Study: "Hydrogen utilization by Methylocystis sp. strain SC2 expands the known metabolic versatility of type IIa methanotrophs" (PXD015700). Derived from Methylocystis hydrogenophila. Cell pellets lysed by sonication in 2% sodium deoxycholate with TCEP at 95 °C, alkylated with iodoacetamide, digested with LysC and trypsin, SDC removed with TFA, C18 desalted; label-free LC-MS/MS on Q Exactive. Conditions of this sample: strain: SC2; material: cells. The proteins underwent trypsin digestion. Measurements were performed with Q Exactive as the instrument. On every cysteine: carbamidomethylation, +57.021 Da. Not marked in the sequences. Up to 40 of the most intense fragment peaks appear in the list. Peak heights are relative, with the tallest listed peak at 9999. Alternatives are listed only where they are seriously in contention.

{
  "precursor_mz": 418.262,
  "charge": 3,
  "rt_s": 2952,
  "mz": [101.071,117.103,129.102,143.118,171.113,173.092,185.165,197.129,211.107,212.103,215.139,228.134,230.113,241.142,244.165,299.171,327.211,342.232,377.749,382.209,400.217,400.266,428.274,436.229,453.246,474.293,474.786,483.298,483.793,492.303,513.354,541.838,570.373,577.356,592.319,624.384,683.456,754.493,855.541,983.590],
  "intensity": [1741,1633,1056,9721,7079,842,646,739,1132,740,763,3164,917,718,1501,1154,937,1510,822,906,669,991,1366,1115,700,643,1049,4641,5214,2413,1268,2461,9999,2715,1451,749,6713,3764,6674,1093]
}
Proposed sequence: VAVQTALGLRPK
Est. probability: 0.99
Calculated monoisotopic mass: 1251.7663 Da
Bonds covered: 10 of 11
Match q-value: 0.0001
Neutral mass: 1251.764 Da
Residues whose order the peaks leave open: P11-K12
Fragment assignments: y2 = 244.165 | y3 = 400.266 | y4 = 513.354 | y5 = 570.373 | y6 = 683.456 | y6(2+) = 342.232 | y7 = 754.493 | y7(2+) = 377.749 | y8 = 855.541 | y8(2+) = 428.274 | y9 = 983.590 | y9(2+) = 492.303 | y10(2+) = 541.838 | y11(2+) = 577.356 | b2 = 171.113 | y1-H2O = 129.102 | y9-H2O(2+) = 483.298 | y9-NH3(2+) = 483.793 | a2 = 143.118 | TA internal = 173.092 | QT-H2O internal = 212.103 | VQ internal = 228.134 | QT internal = 230.113 | AVQ internal = 299.171 | GLR internal = 327.211 | AVQT internal = 400.217 | imm Q = 101.071